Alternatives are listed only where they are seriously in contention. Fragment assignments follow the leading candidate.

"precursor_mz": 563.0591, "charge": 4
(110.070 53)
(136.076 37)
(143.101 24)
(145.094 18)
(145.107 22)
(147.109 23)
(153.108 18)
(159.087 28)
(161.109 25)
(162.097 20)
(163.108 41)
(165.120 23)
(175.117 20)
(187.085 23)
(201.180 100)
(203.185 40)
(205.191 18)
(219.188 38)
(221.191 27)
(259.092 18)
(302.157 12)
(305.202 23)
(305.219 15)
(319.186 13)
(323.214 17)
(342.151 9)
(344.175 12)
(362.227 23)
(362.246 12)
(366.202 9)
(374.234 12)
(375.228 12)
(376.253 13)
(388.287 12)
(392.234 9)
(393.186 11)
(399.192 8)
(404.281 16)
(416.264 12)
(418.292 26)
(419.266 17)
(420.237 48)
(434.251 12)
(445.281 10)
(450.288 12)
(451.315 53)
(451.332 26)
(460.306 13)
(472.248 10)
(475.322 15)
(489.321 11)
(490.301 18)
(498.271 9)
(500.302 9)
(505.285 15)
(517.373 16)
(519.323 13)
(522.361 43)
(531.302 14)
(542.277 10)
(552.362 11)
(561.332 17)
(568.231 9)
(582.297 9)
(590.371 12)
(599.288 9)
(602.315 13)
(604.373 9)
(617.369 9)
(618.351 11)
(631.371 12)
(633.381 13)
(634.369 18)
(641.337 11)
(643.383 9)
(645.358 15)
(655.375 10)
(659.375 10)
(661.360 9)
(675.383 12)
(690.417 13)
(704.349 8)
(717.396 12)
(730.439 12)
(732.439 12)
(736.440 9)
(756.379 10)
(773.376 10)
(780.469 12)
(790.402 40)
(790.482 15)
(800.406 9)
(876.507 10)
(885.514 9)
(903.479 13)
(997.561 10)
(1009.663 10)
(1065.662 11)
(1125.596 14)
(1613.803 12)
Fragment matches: y1 (451.315), y2 (522.361), y11++ (730.439), b1 (376.253), b2 (490.301), b3 (561.332), b4 (675.383), b5 (790.402), b6 (903.479), b5-NH3 (773.376)
Match: [iTRAQ8plex]-ANANDLPSVDANQIAK[iTRAQ8plex]
How sure: 0.90
PTMs: an iTRAQ 8-plex tag on the N-terminus and an iTRAQ 8-plex tag on K16
Precursor error: -8.9 ppm
Explained intensity: 13%
Protein: Dihydrodipicolinate reductase-like protein (Ahy_B09g100216, A0A444XW37)
Neutral mass: 2248.207 Da
Residues the ladder does not order: P7-I14

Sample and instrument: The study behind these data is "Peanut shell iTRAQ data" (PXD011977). The sample originates from Arachis hypogaea. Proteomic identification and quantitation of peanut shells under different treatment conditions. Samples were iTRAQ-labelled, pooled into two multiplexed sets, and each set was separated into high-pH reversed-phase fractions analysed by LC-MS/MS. Sample conditions: run type: fraction series; material: shell; extract: high-pH reversed-phase peptide fraction; itraq channels: mixed treatment conditions. The protease here was trypsin. The spectra were recorded on TripleTOF 5600.